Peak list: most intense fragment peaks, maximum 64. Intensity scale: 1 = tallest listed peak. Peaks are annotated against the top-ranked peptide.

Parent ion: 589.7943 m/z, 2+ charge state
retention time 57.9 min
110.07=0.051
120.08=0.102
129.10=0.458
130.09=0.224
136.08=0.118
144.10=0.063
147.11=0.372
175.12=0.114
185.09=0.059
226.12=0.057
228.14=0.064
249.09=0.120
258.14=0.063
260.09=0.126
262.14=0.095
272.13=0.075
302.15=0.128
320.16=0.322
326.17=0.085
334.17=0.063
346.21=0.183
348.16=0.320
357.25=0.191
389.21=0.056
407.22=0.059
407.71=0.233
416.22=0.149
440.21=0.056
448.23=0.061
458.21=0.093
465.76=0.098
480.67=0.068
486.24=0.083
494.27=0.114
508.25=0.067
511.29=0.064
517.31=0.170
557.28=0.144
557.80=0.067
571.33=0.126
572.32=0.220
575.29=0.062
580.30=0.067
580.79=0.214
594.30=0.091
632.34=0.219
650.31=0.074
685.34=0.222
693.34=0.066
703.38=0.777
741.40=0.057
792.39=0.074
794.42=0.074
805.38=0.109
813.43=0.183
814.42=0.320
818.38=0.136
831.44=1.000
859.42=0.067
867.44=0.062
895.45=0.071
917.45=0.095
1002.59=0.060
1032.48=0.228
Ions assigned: 129.10 = y1-18; 130.09 = y1-17; 136.08 = Imm-Y; 147.11 = y1; 228.14 = int(VQ); 249.09 = b2; 262.14 = y2; 320.16 = a3; 348.16 = b3; 407.22 = y7-18^2; 407.71 = y7-17^2; 416.22 = y7^2; 458.21 = b4-18; 465.76 = y8^2; 494.27 = y9^2; 517.31 = y4; 580.79 = precursor-18^2; 632.34 = y5; 703.38 = y6; 813.43 = y7-18; 814.42 = y7-17; 818.38 = b7; 831.44 = y7; 917.45 = b8; 1032.48 = b9
Putative IDs: {"[Formyl]-YGVQADRVDK": "90%"}
Mods: formylation on the N-terminus
Molecular formula: C50H79N15O18
Mass error: +1.1 ppm
Cleavages seen: 9 of 9
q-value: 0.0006
Protein match: Src substrate cortactin (CTTN, Q14247)
Taxon: Homo sapiens
Observed mass: 1177.574 Da
Order not fixed by the main ion series: none

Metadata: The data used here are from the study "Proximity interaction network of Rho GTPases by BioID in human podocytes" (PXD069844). The material is from Homo sapiens. enzyme=trypsin. For these measurements the instrument was Orbitrap Fusion.